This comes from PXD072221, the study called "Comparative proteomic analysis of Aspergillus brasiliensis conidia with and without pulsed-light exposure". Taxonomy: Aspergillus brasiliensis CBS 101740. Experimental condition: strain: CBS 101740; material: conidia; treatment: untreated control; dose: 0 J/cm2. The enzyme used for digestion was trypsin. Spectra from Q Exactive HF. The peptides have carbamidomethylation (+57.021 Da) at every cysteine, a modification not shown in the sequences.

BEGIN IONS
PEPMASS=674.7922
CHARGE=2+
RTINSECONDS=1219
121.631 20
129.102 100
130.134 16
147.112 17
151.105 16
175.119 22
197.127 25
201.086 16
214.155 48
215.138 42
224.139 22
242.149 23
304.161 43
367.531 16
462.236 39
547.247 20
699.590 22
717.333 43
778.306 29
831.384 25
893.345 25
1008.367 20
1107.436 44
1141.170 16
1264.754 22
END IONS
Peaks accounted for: y1 = 175.119 | y2 = 304.161 | y5 = 547.247 | y7 = 778.306 | y8 = 893.345 | y9 = 1008.367 | y10 = 1107.436 | b2 = 242.149 | b2-H2O = 224.139 | a2 = 214.155
Potential peptides:
* QLVDDCAAGDER - 99%
Theoretical neutral mass: 1347.5725 Da | Explained intensity: 40% | Organism: Aspergillus brasiliensis | Measured neutral mass: 1347.570 Da